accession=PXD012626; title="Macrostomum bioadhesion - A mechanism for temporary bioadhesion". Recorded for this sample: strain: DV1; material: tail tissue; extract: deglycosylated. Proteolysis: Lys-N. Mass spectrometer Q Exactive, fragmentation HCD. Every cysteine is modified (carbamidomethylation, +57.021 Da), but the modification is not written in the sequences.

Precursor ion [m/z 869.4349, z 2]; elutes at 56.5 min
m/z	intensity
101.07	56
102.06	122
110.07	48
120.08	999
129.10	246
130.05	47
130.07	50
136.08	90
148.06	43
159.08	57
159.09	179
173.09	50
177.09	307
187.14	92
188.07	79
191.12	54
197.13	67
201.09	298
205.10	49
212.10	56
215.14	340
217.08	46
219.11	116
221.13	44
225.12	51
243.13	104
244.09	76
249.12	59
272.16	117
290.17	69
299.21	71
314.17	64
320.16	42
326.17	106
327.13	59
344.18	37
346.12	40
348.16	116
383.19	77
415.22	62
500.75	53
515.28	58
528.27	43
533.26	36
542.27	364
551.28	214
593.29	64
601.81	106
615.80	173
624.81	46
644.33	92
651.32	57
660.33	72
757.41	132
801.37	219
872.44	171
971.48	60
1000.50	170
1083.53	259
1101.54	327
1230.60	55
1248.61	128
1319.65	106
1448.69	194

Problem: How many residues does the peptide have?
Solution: Residue count: 16.

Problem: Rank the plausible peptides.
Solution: KGISEELDQTFAELTG (confidence 99%)

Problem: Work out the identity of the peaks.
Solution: immonium Q = 101.07, immonium E = 102.06, immonium F = 120.08, y2-H2O = 159.08, internal-AE-CO = 173.09, y2 = 177.09, internal-LT-CO = 187.14, internal-FA-CO = 191.12, internal-LT-H2O = 197.13, internal-AE = 201.09, internal-LT = 215.14, internal-SE = 217.08, internal-FA = 219.11, internal-TF-CO = 221.13, internal-EL-H2O = 225.12, internal-EL = 243.13, internal-DQ = 244.09, internal-TF = 249.12, y3-H2O = 272.16, y3 = 290.17, b3 = 299.21, internal-AEL = 314.17, internal-TFA = 320.16, internal-ELT-H2O = 326.17, internal-ELT = 344.18, internal-SEE = 346.12, internal-FAE = 348.16, internal-AELT = 415.22, b9++ = 500.75, b5 = 515.28, b10-H2O++ = 542.27, b10++ = 551.28, b11-H2O++ = 615.80, b11++ = 624.81, b6 = 644.33, b12-H2O++ = 651.32, b12++ = 660.33, b7 = 757.41, b8 = 872.44, b9 = 1000.50, b10-H2O = 1083.53, b10 = 1101.54, b11-H2O = 1230.60, b11 = 1248.61, b12 = 1319.65, b13 = 1448.69

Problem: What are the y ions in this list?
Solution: y2 and y3.

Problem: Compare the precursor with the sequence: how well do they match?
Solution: Computed m/z 869.4307, giving +4.8 ppm error.

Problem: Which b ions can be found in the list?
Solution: b3, b5, b6, b7, b8, b9, b10, b11, b12 and b13.